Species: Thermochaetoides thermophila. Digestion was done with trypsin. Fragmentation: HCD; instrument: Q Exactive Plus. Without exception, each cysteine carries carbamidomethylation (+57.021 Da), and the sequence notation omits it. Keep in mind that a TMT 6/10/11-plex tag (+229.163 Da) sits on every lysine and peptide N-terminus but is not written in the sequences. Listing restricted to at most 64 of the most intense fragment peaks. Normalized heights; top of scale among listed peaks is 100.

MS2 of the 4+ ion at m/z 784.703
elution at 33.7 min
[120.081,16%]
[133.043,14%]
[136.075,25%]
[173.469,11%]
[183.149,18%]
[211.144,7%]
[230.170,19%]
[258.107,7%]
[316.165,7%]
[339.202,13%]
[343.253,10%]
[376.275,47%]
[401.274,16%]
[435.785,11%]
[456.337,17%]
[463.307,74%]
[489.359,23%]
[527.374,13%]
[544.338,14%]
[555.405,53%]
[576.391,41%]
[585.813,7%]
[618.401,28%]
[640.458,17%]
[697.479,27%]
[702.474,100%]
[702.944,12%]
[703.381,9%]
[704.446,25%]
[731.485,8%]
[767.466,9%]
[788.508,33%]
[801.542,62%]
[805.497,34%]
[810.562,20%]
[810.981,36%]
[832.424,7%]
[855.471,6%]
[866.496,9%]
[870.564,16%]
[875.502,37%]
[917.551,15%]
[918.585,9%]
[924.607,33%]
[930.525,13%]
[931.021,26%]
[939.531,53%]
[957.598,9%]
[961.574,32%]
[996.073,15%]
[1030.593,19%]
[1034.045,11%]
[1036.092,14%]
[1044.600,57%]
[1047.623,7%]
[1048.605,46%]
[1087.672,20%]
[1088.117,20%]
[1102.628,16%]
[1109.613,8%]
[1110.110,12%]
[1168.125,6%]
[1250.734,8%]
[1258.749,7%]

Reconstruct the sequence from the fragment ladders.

Precursor record: m/z 784.703 | charge 4+ | neutral mass 3134.783 Da.

Reading from the C-terminal end, the y series starts at water plus a proton (19.018):
y1 376.275: +357.257 = K(+229.16)
y2 463.307: +87.032 = S
y3 576.391: +113.084 = L/I
y4 704.446: +128.055 = Q
y5 805.497: +101.051 = T
y6 918.585: +113.088 = L/I
y7 1047.623: +129.038 = E
Going from the last y ion to the whole peptide (MH+): 2088.17 = residues left unassigned

b series, N-terminal residue first, counted from a proton (1.007):
b1 343.253: +342.246 = L/I with the terminal +229.16
b2 456.337: +113.084 = L/I
b3 555.405: +99.068 = V
b4 702.474: +147.069 = F
b5 801.542: +99.068 = V
b6 961.574: +160.032 = C(+57.02)
b7 1048.605: +87.031 = S
b9 1258.749: +210.144 = possibly L/I + P (order not shown)

Given the precursor mass, the b ion at 1258.749 and the y ion at 1047.623 break bonds that are 830.43 apart: residues left unassigned

Sequence with mass gaps: LLVFVCS[210.144 Da][830.43 Da]ELTQLSK. Leu and Ile weigh the same, so both are written L.

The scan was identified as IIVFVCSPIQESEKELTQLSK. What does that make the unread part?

- PI: calculated 210.137, observed 210.144
- QESEK[TMT6plex]: calculated 830.434, observed 830.43
The peptide's calculated mass is 3134.787 Da.

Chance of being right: 99%
Peak labels:
120.081,immonium F
133.043,immonium C(cam)
183.149,internal PI-CO
211.144,internal PI
230.170,intact tag
258.107,internal QE
339.202,internal PIQ
343.253,b1
376.275,y1
456.337,b2
463.307,y2
555.405,b3
576.391,y3
702.474,b4
702.944,y8(2+)
703.381,internal ESEK
704.446,y4
767.466,y9(2+)
801.542,b5
805.497,y5
810.981,y10(2+)
866.496,y11-H2O(2+)
875.502,y11(2+)
918.585,y6
930.525,y12-H2O(2+)
931.021,y12-NH3(2+)
939.531,y12(2+)
961.574,b6
996.073,y13(2+)
1030.593,b7-H2O
1036.092,b14-H2O(2+)
1044.600,y14(2+)
1047.623,y7
1048.605,b7
1088.117,y15(2+)
1109.613,b15(2+)
1110.110,b15(2+)+i
1168.125,y16(2+)
1258.749,b9